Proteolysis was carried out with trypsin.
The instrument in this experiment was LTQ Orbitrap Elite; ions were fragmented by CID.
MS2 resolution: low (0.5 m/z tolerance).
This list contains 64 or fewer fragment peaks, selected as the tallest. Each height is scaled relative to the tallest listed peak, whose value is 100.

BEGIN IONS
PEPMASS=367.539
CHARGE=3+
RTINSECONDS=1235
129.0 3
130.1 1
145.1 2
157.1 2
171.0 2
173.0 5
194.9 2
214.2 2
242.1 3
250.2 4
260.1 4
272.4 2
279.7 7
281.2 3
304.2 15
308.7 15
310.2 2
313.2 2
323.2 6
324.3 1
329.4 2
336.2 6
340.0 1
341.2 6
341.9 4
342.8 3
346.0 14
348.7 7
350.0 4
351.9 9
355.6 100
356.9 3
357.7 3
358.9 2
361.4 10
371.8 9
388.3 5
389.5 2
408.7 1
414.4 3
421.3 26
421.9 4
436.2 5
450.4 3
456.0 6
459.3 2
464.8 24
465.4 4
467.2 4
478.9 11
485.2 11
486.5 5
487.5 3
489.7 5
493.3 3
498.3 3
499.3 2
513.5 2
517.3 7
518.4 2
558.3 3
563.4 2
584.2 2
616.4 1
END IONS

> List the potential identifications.
1) [Carbamidomethyl]-DTSRVQPIK, very likely, 85%
2) DGSVAIASKPR, long shot, 5%

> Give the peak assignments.
145.1 [a1], 173.0 [b1], 308.7 [b5 2+], 421.3 [b7 2+], 464.8 [y8 2+], 485.2 [y4], 517.3 [b4], 518.4 [b4 M+1]

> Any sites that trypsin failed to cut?
Yes; the enzyme missed 1, after R4.